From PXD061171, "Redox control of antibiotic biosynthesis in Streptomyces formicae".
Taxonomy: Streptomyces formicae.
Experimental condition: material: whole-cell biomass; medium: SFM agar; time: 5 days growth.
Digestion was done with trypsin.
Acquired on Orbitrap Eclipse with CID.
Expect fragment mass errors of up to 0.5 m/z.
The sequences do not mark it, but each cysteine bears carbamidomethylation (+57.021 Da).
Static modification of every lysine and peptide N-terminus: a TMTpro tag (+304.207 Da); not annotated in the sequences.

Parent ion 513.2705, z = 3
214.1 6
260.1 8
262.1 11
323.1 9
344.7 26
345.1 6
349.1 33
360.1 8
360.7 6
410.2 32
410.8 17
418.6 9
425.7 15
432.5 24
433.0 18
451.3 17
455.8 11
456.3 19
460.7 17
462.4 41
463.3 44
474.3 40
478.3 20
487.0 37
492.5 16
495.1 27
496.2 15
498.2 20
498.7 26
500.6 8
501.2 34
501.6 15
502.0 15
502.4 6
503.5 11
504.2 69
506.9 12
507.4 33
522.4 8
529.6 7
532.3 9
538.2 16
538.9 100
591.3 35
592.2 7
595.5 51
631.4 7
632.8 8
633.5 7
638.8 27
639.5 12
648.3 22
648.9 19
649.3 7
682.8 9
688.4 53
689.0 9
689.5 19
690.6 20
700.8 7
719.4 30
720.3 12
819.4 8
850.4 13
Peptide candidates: {"SAPQMQEISSR": "99%"}
PTMs: only the fixed ones
Monoisotopic mass: 1536.7891 Da
Error: +0.4 ppm
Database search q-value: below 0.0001
From protein: cAMP-binding proteins-catabolite gene activator and regulatory subunit of cAMP-dependent protein kinase (KY5_5379, A0A291QFU9)
Precursor neutral mass: 1536.790 Da
Annotated peaks: 262.1 y2 | 349.1 y3 | 360.1 y6++ | 410.2 b5++ | 425.7 y7++ | 462.4 y4 | 463.3 b2 | 474.3 b6++ | 507.4 precursor-H2O+++ | 532.3 a3 | 538.2 y9++ | 538.9 b7++ | 591.3 y5 | 592.2 y5 M+1 | 595.5 b8++ | 638.8 b9++ | 688.4 b4 | 719.4 y6 | 720.3 y6 M+1 | 819.4 b5 | 850.4 y7